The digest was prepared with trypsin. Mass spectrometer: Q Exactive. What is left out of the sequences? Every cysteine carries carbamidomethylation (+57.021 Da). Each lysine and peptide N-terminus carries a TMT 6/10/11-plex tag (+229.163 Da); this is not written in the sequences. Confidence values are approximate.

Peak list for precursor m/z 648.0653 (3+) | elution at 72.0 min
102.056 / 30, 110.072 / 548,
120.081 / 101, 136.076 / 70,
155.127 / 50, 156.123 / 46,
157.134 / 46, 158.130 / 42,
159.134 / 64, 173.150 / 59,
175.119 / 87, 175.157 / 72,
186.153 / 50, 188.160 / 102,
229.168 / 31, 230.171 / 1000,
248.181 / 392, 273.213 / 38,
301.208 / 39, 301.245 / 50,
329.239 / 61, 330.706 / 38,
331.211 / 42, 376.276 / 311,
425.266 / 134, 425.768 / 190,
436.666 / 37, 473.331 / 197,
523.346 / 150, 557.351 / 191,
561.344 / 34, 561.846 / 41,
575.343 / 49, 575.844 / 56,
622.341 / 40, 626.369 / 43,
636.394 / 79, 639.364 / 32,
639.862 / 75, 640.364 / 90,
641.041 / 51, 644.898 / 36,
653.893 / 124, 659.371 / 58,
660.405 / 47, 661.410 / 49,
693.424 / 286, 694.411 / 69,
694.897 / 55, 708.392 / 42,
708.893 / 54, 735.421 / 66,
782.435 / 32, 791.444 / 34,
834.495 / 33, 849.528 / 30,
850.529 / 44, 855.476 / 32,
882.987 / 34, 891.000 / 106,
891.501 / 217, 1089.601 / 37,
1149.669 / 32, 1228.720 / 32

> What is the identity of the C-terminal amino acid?
Lysine, i.e. K.

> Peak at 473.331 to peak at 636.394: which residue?
Spacing 163.063 -> tyrosine (Y), residue mass 163.063.

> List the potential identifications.
- AGYTLVKDYPK (fairly confident)

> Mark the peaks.
136.08 [imm Y] | 230.17 [intact tag] | 273.21 [a1+] | 301.21 [b1+] | 376.28 [y1+] | 473.33 [y2+] | 622.34 [b4+] | 636.39 [y3+] | 653.89 [b8++] | 735.42 [b5+] | 834.50 [b6+]

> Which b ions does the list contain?
b1, b4, b5, b6 and b8.